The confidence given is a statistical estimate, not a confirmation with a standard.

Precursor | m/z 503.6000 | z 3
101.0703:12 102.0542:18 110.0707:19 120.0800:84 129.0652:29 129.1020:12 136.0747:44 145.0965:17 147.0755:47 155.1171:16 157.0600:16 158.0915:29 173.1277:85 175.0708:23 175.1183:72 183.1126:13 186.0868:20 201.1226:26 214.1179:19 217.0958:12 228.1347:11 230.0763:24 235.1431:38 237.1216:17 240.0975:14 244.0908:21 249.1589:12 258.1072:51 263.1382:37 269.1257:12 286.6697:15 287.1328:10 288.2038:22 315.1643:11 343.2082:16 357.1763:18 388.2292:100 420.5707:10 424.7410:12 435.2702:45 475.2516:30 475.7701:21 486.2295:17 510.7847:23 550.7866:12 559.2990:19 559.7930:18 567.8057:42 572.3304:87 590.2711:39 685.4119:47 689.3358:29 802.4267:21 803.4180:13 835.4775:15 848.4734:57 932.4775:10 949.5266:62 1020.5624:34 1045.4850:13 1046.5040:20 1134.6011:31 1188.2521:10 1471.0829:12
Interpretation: SSTVNATYIHFLR [99%]
Monoisotopic mass: 1507.7783 Da
Mass error: -0.1 ppm
Bond coverage: 10 of 12
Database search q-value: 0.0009
Peak annotations: 175.1183 y1, 288.2038 y2, 435.2702 y3, 572.3304 y4, 286.6697 y4 2+, 685.4119 y5, 343.2082 y5 2+, 848.4734 y6, 424.7410 y6 2+, 949.5266 y7, 1020.5624 y8, 510.7847 y8 2+, 1134.6011 y9, 567.8057 y9 2+, 175.0708 b2, 158.0915 y1-NH3, 559.2990 y9-NH3 2+, 157.0600 b2-H2O, 258.1072 b3-H2O, 357.1763 b4-H2O, 147.0755 a2, 173.1277 int(TV-CO), 183.1126 int(TV-H2O), 186.0868 int(NA), 201.1226 int(TV), 214.1179 int(VN), 269.1257 int(NAT-H2O), 287.1328 int(NAT), 315.1643 int(TVN), 110.0707 H immonium, 120.0800 F immonium, 136.0747 Y immonium

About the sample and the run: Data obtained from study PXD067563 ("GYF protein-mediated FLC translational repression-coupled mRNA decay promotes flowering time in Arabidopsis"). The sample originates from Arabidopsis thaliana. The protein sample was treated with trypsin for digestion. The measurements used Orbitrap Eclipse as the mass spectrometer and HCD for fragmentation.